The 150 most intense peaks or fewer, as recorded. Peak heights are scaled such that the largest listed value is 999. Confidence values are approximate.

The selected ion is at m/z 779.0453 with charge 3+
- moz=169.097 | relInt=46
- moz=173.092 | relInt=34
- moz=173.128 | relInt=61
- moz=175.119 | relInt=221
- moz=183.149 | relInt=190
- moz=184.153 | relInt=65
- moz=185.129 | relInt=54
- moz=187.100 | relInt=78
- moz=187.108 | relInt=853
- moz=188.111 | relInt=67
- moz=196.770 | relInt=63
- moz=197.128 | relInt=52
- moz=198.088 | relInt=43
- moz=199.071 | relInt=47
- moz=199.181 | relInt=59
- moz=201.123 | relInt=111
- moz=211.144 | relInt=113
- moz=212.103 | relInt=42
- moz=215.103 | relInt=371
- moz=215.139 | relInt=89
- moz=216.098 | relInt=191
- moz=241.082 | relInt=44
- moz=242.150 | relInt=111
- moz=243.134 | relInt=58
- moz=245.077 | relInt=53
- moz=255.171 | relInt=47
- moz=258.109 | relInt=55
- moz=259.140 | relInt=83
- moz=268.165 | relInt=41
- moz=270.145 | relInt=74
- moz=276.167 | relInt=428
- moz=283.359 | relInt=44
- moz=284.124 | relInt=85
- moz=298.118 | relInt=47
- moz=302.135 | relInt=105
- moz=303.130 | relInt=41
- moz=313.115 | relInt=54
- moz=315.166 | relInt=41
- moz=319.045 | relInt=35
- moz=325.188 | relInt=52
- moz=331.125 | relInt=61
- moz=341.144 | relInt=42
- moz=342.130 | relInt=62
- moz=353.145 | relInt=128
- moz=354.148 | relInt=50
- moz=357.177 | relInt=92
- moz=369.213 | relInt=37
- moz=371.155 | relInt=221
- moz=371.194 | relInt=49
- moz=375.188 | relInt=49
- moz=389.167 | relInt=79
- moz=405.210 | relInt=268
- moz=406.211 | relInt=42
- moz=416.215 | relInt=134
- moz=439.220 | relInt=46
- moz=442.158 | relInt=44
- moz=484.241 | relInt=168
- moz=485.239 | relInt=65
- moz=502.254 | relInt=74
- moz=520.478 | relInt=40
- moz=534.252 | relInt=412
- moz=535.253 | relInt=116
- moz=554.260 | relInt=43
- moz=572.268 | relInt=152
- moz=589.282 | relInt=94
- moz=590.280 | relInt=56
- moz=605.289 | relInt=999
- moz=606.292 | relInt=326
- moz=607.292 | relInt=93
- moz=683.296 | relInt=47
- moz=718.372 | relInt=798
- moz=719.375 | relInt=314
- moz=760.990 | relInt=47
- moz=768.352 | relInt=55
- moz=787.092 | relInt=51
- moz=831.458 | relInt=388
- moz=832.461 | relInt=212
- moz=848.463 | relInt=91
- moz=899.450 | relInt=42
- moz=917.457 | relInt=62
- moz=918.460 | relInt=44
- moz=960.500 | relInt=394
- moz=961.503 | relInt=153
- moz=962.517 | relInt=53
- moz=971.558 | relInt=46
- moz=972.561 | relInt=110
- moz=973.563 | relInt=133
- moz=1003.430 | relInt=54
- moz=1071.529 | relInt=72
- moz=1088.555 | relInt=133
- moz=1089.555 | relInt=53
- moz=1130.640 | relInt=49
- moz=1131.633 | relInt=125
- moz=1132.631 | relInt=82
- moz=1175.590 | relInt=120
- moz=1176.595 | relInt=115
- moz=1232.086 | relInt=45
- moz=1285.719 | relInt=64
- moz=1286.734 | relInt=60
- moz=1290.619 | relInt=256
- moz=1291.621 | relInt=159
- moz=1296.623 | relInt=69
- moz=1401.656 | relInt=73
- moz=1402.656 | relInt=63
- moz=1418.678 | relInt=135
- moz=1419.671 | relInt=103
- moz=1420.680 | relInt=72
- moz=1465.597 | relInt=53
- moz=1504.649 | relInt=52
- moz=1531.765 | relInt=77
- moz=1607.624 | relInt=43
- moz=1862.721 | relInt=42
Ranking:
  DVSSLSSQLQDSQELLAEETR [99%]
Molecular formula: C95H159N27O41; Calculated mass: 2334.1187 Da; Mass error: -2.0 ppm; Share of listed intensity explained: 76%; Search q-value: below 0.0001; From protein: Myosin heavy chain 11 (myh11a, A0A8C4HLT5); Location: 1316-1336; Organism: Dicentrarchus labrax; Measured neutral mass: 2334.114 Da
Ions assigned:
- y5, 605.289
- a2, 187.108
- y6, 718.372
- y2, 276.167
- y4, 534.252
- y8, 960.500
- y7, 831.458
- b2, 215.103
- y5+i, 606.292
- y6+i, 719.375
- y3, 405.210
- y11, 1290.619
- y1, 175.119
- b4-H2O, 371.155
- y7+i, 832.461
- internal-SQ, 216.098
- b5-H2O, 484.241
- y11+i, 1291.621
- y8+i, 961.503
- y12, 1418.678
- internal-LSSQ, 416.215
- y9, 1088.555
- y10, 1175.590
- y4+i, 535.253
- y10+i, 1176.595
- internal-SL, 201.123
- internal-QL, 242.150
- b3, 302.135
- y12+i, 1419.671
- b6, 589.282
- y5+2i, 607.292
- internal-LQD, 357.177
- internal-EL-CO, 215.139
- b3-H2O, 284.124
- y2-NH3, 259.140
- b4, 389.167
- y13, 1531.765
- b5, 502.254
- y12-NH3, 1401.656
- y9-NH3, 1071.529
- y12+2i, 1420.680
- a2+i, 188.111
- internal-QLQD, 485.239
- y12-NH3+i, 1402.656
- b9, 917.457
- internal-SL-CO, 173.128
- internal-QDS, 331.125
- internal-EL, 243.134
- b6+i, 590.280
- internal-QE, 258.109
- internal-LA, 185.129
- internal-QDS-H2O, 313.115
- y9+i, 1089.555
- internal-SSLS, 375.188
- internal-QEL, 371.194
- b9+i, 918.460
- internal-SQ-H2O, 198.088
- y3+i, 406.211
- b9-H2O, 899.450
- internal-SSQ, 303.130

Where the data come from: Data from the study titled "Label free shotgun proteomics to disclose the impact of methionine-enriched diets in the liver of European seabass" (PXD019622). Species of origin: Dicentrarchus labrax. Experimental condition: material: liver; time: 85 days of feeding. The proteins were cleaved with trypsin. Spectra were acquired on Q Exactive.